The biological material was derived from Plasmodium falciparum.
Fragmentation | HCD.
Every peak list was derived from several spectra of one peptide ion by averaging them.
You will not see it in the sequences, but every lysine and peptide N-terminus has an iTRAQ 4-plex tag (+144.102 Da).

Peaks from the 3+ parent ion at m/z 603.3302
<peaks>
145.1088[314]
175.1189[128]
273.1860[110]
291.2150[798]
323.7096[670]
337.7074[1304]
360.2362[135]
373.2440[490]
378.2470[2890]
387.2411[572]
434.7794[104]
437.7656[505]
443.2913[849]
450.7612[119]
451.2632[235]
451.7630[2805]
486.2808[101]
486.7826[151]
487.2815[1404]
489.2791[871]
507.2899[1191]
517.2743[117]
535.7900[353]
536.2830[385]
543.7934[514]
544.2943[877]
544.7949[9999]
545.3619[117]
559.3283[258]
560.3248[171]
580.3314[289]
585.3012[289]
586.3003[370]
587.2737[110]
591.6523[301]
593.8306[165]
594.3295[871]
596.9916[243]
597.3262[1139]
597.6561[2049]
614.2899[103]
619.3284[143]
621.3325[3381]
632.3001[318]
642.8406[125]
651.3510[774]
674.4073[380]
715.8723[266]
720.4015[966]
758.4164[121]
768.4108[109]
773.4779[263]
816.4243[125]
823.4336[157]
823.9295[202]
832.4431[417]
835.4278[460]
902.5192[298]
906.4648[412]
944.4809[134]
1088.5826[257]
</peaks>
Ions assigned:
mz,ion
544.7949,b7^2+
621.3325,y4
378.2470,y2
451.7630,b5^2+
597.6561,prec-NH3^3+
487.2815,b6^2+
337.7074,b3^2+
507.2899,y3
597.3262,prec-H2O^3+
720.4015,y5
489.2791,y3-H2O
594.3295,b8^2+
291.2150,y1
651.3510,b9^2+
387.2411,b4^2+
835.4278,y6
906.4648,y7
536.2830,b7-NH3^2+
674.4073,b3
535.7900,b7-H2O^2+
145.1088,intact tag
902.5192,b5
715.8723,b10^2+
773.4779,b4
1088.5826,b7
360.2362,y2-H2O
642.8406,b9-NH3^2+
545.3619,b2
273.1860,b2^2+
768.4108,y11^2+
Rank 1: QKEVEADVNESK 99%
Theoretical neutral mass: 1806.9689 Da; Share of listed intensity explained: 80%; Bond coverage: 11 of 11